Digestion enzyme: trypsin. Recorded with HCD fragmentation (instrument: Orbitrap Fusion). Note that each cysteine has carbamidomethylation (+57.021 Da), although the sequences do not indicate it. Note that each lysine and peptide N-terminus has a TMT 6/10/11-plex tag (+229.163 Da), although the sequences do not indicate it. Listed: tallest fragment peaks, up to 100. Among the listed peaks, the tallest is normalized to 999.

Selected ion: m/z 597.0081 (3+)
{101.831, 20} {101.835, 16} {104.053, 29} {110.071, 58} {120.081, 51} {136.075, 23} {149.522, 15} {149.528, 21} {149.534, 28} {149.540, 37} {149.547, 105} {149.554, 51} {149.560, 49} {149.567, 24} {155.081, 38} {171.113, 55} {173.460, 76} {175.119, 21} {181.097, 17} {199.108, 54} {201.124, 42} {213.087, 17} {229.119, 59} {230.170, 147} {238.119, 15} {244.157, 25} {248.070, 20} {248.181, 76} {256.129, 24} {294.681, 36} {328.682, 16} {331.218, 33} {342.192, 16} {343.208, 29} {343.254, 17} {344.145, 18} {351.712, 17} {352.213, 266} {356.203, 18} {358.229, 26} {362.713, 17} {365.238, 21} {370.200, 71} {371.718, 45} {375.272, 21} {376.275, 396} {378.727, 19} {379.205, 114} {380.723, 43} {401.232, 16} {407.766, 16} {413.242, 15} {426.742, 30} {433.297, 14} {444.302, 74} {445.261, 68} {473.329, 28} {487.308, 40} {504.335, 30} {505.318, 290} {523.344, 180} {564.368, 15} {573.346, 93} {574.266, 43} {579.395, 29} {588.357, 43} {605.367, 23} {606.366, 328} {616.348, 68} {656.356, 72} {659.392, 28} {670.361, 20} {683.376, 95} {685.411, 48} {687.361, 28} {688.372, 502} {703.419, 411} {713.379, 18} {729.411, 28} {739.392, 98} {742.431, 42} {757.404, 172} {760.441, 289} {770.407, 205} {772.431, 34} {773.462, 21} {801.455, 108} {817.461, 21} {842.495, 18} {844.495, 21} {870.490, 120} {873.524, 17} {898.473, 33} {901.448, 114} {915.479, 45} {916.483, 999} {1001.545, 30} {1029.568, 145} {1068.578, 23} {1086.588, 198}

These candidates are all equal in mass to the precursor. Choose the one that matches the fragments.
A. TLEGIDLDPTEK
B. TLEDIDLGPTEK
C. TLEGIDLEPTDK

Result: B, TLEDIDLGPTEK. Matched b and y ions stand at 9 for A, 16 for B and 4 for C.

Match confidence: good
Peak annotations: GP internal at 155.081, LG internal at 171.113, PT-H2O internal at 181.097, PT internal at 199.108, DI-CO internal at 201.124, DI internal at 229.119, tag ion at 230.170, GPT-H2O internal at 238.119, y2-H2O²⁺ at 244.157, GPT internal at 256.129, y3-H2O²⁺ at 294.681, b1 at 331.218, y4-H2O²⁺ at 343.208, DID internal at 344.145, y4²⁺ at 352.213, y5-H2O²⁺ at 371.718, y1 at 376.275, y5²⁺ at 380.723, b2 at 444.302, y2-H2O at 487.308, y2 at 505.318, b3 at 573.346, y3-H2O at 588.357, y3 at 606.366, b4-H2O at 670.361, y4-H2O at 685.411, b4 at 688.372, y4 at 703.419, y5-H2O at 742.431, y5 at 760.441, a5 at 773.462, b5 at 801.455, y6 at 873.524, b6-H2O at 898.473, b6 at 916.483, b7 at 1029.568, b8-H2O at 1068.578, b8 at 1086.588